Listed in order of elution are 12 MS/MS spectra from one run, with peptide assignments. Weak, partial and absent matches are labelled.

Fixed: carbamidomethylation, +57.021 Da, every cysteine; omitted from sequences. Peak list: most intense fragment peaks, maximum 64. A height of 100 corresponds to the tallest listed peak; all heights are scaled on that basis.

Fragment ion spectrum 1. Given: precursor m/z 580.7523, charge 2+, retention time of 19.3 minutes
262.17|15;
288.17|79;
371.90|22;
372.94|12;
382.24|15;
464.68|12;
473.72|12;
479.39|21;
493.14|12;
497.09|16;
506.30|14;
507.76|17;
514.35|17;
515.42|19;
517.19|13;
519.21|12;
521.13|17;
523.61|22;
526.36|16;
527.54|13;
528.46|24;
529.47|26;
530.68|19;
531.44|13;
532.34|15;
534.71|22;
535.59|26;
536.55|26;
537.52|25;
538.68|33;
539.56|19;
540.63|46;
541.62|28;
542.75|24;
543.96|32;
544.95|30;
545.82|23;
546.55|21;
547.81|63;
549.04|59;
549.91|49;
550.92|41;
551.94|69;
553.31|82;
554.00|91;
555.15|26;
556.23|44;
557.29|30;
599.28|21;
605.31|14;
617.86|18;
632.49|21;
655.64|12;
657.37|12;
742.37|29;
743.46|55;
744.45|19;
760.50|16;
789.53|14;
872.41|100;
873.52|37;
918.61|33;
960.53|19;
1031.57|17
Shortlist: no reliable match
Observed mass: 1159.490 Da

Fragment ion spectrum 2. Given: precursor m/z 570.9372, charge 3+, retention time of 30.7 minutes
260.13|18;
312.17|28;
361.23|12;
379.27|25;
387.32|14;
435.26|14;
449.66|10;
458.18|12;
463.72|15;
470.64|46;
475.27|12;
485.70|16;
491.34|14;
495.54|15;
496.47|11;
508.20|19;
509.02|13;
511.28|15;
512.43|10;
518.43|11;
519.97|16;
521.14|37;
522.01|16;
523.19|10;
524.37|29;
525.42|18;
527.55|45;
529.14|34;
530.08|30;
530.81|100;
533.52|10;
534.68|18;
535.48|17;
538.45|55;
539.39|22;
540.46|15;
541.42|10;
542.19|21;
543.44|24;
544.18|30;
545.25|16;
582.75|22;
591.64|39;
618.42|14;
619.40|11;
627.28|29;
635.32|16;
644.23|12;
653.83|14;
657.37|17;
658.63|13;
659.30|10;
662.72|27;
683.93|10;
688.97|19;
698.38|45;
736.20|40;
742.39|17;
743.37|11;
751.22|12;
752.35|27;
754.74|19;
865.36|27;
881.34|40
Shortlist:
#1 SDIAAAQQSGM[Oxidation]SLSNSK [99%]
Chemical formula: C67H115N21O29S; Organism: Mus musculus; Observed mass: 1709.790 Da
Peak assignments:
435.26,y4
635.32,y6
463.72,y9^2
527.55,y10^2
591.64,y11^2
627.28,y12^2
662.72,y13^2
698.38,y14^2
387.32,b4
458.18,b5
529.14,b6
657.37,b7
538.45,b11^2
511.28,b6-18

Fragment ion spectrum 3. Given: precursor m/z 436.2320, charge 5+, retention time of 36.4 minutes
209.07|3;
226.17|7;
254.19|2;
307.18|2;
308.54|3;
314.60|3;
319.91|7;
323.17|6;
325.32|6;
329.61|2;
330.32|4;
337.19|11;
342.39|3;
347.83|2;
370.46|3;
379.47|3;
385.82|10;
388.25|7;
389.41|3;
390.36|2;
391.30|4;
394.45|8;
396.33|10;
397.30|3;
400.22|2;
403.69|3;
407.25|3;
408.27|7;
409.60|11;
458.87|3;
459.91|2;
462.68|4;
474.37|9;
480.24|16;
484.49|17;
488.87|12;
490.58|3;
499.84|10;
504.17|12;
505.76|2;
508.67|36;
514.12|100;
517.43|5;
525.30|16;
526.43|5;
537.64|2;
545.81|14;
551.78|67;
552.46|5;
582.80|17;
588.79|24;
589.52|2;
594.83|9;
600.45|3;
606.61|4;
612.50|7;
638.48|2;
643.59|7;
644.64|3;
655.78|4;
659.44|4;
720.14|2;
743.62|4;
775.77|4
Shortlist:
#1 KPVAELTEEEKYDQELKK [99%]
Chemical formula: C96H157N23O34; Organism: Mus musculus; Observed mass: 2176.124 Da
Peak assignments:
388.25,y3
517.43,y4
514.12,y12^3
551.78,y13^3
594.83,y14^3
226.17,b2
325.32,b3
396.33,b4
525.30,b5
638.48,b6
397.30,b4+i

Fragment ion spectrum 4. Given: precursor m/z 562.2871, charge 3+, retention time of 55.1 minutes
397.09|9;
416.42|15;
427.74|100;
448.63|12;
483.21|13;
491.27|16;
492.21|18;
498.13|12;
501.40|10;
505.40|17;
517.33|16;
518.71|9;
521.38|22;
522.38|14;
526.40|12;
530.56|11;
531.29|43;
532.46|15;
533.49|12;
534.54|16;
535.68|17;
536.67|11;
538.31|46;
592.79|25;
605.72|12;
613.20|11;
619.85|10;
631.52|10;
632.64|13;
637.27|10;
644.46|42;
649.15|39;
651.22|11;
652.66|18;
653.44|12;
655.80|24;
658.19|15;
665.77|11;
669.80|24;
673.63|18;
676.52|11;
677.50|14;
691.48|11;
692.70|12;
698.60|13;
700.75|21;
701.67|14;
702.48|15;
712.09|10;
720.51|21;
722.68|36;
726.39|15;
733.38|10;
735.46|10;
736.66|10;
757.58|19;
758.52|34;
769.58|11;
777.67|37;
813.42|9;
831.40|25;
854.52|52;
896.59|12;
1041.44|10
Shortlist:
#1 NGDTSVQEPLLNLER [99%]
Chemical formula: C70H117N21O27; Organism: Mus musculus; Observed mass: 1683.839 Da
Peak assignments:
531.29,y4
644.46,y5
854.52,y7
427.74,y7^2
649.15,y11^2
831.40,b8
416.42,b8^2
1041.44,b10
521.38,b10^2
813.42,b8-18
757.58,y6 or y13^2
532.46,y4+i

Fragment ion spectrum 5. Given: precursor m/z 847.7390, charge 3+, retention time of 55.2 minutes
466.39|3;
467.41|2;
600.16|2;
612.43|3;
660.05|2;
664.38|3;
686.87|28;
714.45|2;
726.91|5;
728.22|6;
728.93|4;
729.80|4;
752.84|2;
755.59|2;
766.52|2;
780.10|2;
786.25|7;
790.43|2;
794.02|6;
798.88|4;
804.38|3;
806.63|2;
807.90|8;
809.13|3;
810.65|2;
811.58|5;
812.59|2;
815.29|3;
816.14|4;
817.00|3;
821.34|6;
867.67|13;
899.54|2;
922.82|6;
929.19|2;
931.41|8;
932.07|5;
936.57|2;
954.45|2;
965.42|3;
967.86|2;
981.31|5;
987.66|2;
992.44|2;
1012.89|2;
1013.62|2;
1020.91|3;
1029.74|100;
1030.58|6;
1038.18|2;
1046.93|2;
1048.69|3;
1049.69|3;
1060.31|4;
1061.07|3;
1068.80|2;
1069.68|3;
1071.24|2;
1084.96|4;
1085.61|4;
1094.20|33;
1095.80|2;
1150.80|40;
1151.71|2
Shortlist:
#1 QLIEPVQYDEQGMAFSTSEGRR [90%]
Chemical formula: C108H169N31O38S; Observed mass: 2540.195 Da
Peak assignments:
867.67,y15^2
931.41,y16^2
1029.74,y18^2
686.87,y18^3
1094.20,y19^2
1150.80,y20^2
790.43,b7-18

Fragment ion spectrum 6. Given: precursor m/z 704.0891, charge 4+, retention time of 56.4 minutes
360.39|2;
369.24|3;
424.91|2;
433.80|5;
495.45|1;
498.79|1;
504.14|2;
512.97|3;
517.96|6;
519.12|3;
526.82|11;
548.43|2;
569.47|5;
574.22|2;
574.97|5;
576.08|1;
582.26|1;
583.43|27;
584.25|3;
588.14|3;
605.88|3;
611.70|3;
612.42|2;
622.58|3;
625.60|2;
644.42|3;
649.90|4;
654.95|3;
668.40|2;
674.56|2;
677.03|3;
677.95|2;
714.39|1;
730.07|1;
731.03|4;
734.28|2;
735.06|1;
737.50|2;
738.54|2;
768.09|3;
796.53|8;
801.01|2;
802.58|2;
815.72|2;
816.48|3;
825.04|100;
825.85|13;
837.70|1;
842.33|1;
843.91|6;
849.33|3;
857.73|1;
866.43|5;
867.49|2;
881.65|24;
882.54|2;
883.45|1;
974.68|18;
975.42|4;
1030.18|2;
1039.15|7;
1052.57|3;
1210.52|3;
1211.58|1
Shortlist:
#1 QRPGQGLEWIGMIHPNSGSTNYNEK [90%]
Chemical formula: C121H185N37O39S; Observed mass: 2812.327 Da
Peak assignments:
1210.52,y11
674.56,y12^2
796.53,y14^2
825.04,y15^2
881.65,y16^2
974.68,y17^2
1039.15,y18^2
737.50,b7
369.24,b7^2
866.43,b8
433.80,b8^2
1052.57,b9
526.82,b9^2
583.43,b10^2
849.33,b8-17
867.49,b8+i
1211.58,y11+i

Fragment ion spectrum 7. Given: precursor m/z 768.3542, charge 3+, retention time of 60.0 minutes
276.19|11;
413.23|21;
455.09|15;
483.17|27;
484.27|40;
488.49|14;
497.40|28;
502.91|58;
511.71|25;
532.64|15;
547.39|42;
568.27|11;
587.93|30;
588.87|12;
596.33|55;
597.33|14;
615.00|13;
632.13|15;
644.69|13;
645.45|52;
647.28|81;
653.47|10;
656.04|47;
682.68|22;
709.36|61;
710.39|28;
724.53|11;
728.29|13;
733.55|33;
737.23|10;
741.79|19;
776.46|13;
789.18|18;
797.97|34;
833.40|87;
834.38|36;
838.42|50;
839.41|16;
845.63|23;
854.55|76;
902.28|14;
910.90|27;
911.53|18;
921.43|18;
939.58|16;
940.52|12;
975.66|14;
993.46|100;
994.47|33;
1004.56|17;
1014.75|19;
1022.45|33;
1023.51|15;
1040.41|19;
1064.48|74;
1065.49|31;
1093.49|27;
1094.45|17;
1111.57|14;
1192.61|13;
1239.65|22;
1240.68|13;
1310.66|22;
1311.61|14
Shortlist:
#1 [Gln->pyro-Glu]-QFSHLIETTAQACGEYAHTR [99%]
Chemical formula: C99H147N29O33S; Observed mass: 2302.041 Da
Peak assignments:
276.19,y2
413.23,y3
484.27,y4
647.28,y5
776.46,y6
833.40,y7
993.46,y8
497.40,y8^2
1064.48,y9
1192.61,y10
733.55,y13^2
797.97,y14^2
854.55,y15^2
653.47,y17^3
483.17,b4
596.33,b5
709.36,b6
838.42,b7
939.58,b8
1040.41,b9
1111.57,b10
1239.65,b11
1310.66,b12
656.04,b12^2
1014.75,b18^2
724.53,y13-18^2
921.43,b8-18
1093.49,b10-18
547.39,b10-18^2
568.27,a5
682.68,y18^3 or y12^2
910.90,y16^2 or b16^2
597.33,b5+i
710.39,b6+i
834.38,y7+i
839.41,b7+i
940.52,b8+i
994.47,y8+i
1065.49,y9+i
1094.45,b10-18+i
1240.68,b11+i
1311.61,b12+i

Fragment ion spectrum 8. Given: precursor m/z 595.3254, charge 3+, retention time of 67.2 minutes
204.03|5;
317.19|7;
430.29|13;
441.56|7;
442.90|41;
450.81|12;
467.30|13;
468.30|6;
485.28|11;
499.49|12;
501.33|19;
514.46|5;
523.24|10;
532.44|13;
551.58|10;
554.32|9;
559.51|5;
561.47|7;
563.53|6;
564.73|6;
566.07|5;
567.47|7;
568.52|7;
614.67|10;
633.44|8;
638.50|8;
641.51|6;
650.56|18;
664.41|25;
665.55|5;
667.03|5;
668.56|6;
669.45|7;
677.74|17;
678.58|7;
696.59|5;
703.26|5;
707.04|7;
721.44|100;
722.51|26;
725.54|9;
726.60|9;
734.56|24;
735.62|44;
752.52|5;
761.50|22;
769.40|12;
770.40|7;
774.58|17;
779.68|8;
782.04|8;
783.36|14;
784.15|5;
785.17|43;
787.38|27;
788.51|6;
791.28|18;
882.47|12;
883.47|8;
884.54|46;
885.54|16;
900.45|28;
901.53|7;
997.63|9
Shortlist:
#1 NTVGLSSQLYGYALLGK [99%]
Chemical formula: C81H130N20O25; Observed mass: 1782.954 Da
Peak assignments:
204.03,y2
317.19,y3
430.29,y4
501.33,y5
664.41,y6
721.44,y7
884.54,y8
442.90,y8^2
997.63,y9
499.49,y9^2
563.53,y10^2
650.56,y12^2
707.04,y13^2
735.62,y14^2
785.17,y15^2
485.28,b5
787.38,b8
900.45,b9
450.81,b9^2
532.44,b10^2
677.74,b13^2
734.56,b14^2
467.30,b5-18
554.32,b6-18
769.40,b8-18
882.47,b9-18
523.24,b10-18^2
633.44,b12-18^2
725.54,b14-18^2
782.04,b15-18^2
665.55,y6+i
722.51,y7+i
788.51,b8+i
883.47,b9-18+i
885.54,y8+i
901.53,b9+i

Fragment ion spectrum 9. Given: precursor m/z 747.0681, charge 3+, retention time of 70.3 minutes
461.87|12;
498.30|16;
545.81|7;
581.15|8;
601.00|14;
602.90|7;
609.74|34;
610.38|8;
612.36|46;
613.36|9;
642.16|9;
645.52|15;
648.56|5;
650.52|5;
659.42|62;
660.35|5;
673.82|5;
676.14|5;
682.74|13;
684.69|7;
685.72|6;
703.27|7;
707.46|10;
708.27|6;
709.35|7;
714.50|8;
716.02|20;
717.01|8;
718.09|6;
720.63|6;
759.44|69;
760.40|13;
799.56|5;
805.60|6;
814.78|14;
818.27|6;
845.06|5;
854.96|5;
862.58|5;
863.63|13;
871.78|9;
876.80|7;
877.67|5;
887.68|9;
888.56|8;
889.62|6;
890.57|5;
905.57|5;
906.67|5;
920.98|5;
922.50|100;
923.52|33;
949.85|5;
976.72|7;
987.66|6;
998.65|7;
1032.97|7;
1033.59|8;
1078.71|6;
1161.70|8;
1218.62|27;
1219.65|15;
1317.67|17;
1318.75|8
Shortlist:
#1 IISSIQNNYGAGVYFNPLIR [99%]
Chemical formula: C103H159N27O29; Organism: Mus musculus; Observed mass: 2238.182 Da
Peak assignments:
498.30,y4
612.36,y5
759.44,y6
922.50,y7
461.87,y7^2
1078.71,y9
799.56,y14^2
863.63,y15^2
1033.59,b9
545.81,b10^2
1161.70,b11
1218.62,b12
609.74,b12^2
1317.67,b13
659.42,b13^2
814.78,b15^2
871.78,b16^2
601.00,b12-18^2
613.36,y5+i
760.40,y6+i
923.52,y7+i
1219.65,b12+i
1318.75,b13+i

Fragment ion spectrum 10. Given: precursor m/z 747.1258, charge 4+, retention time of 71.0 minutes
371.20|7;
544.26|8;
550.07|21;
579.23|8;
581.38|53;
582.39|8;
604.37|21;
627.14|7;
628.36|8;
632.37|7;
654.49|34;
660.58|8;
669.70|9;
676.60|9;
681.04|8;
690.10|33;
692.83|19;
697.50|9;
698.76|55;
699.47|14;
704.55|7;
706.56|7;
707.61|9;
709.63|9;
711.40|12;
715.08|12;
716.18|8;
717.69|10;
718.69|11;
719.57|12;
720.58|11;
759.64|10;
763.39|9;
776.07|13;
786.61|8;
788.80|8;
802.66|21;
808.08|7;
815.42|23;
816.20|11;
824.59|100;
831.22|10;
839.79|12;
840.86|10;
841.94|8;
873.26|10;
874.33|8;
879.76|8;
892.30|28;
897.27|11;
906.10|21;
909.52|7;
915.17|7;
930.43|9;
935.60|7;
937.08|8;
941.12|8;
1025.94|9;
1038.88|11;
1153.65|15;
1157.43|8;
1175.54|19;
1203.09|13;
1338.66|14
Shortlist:
#1 MDTDQDWPSVYPTAAPFKPSAVPLPVR [99%]
Chemical formula: C137H205N33O40S; Organism: Mus musculus; Observed mass: 2984.474 Da
Peak assignments:
371.20,y3
581.38,y5
935.60,y9
654.49,y12^2
690.10,y13^2
776.07,y15^2
824.59,y16^2
906.10,y17^2
698.76,y20^3
892.30,b7
1175.54,b10
1338.66,b11
839.79,b15^2
1025.94,b18^2
1153.65,b21^2
1203.09,b22^2
681.04,y13-18^2
1157.43,b10-18
582.39,y5+i

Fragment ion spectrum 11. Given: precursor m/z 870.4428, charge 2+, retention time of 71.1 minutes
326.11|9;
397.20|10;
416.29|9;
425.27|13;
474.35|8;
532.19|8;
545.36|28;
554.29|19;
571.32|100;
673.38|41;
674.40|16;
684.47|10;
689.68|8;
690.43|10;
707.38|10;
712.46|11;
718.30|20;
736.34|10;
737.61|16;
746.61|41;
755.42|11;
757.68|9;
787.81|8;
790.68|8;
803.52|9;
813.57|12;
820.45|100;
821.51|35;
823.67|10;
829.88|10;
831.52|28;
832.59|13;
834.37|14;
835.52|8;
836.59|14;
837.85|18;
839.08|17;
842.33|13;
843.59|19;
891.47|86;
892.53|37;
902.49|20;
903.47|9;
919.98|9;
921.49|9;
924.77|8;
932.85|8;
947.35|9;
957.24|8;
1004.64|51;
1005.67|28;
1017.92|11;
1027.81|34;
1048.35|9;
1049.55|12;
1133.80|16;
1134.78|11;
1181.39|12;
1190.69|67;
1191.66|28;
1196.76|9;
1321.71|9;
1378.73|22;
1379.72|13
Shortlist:
#1 FTIGMGELAFQEQLR [99%]
Chemical formula: C78H122N20O23S; Observed mass: 1738.871 Da
Peak assignments:
416.29,y3
545.36,y4
673.38,y5
820.45,y6
891.47,y7
1004.64,y8
1190.69,y10
1321.71,y11
1378.73,y12
746.61,y13^2
736.34,b7
718.30,b7-18
831.52,b8-18
902.49,b9-18
1049.55,b10-18
674.40,y5+i
821.51,y6+i
832.59,b8-18+i
892.53,y7+i
903.47,b9-18+i
1005.67,y8+i
1191.66,y10+i
1379.72,y12+i

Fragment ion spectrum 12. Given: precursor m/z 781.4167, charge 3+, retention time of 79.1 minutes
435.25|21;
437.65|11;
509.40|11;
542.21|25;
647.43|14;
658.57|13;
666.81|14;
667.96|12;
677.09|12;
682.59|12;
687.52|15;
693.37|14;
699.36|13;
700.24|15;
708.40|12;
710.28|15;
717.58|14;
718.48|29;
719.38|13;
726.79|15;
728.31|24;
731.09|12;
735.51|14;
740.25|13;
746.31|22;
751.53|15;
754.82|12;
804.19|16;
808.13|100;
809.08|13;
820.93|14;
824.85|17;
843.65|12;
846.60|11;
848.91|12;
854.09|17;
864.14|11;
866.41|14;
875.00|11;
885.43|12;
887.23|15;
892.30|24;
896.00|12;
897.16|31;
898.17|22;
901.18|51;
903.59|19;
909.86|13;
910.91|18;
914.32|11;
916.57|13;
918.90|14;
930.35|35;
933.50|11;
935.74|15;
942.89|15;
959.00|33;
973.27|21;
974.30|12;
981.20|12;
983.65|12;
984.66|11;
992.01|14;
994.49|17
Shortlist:
#1 [Gln->pyro-Glu]-QPAFDWPANPLQYIAVLFLR [90%]
Chemical formula: C115H164N26O27; Organism: Mus musculus; Observed mass: 2341.228 Da
Peak assignments:
435.25,y3
647.43,y5
718.48,y6
808.13,y14^2
901.18,y15^2
959.00,y16^2
542.21,b5
728.31,b6
710.28,b6-18
719.38,y6+i

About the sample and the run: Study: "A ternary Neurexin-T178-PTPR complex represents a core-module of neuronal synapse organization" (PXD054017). Species in the dataset: Mus musculus and Rattus norvegicus. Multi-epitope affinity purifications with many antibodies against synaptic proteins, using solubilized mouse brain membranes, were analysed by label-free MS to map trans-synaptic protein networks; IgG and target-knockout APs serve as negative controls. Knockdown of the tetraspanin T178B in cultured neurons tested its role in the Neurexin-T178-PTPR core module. Experimental condition: material: brain membrane fraction; treatment: affinity purification with anti-NRX1-3; method: Orbitrap Elite, CID top10. Proteins were digested with trypsin. MS2 resolution: low (0.5 m/z tolerance).